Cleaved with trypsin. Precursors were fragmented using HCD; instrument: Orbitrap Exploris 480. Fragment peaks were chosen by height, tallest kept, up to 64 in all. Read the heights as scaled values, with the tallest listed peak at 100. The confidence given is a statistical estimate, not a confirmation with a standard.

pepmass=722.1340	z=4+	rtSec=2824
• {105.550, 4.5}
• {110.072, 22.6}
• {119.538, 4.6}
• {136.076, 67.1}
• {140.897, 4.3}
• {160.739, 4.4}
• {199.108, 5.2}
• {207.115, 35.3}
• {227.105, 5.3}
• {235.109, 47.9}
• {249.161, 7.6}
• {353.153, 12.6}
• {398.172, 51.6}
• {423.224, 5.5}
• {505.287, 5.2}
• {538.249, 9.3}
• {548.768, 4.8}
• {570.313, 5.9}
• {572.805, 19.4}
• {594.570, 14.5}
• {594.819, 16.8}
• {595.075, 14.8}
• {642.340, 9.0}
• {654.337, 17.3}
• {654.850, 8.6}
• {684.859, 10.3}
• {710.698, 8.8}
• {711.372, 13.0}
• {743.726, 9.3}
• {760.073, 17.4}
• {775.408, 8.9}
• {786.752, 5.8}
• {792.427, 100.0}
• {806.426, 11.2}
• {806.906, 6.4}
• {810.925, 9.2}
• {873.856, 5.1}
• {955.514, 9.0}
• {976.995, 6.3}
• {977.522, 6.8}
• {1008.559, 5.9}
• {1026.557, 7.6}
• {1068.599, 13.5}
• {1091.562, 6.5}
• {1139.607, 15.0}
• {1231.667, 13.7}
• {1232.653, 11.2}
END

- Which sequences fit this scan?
  1) AYYLPPEVDLIATAHYLEALHMQVK | 99%

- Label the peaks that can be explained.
  505.287  y4
642.340  y5
955.514  y8
1068.599  y9
1231.667  y10
684.859  y11^2
806.426  y14^2
1026.557  y18^2
1139.607  y20^2
760.073  y20^3
792.427  y21^3
235.109  b2
398.172  b3
711.372  y12-H2O^2
207.115  a2
199.108  internal-PE-CO
227.105  internal-PE
423.224  internal-PPEV
110.072  imm H
136.076  imm Y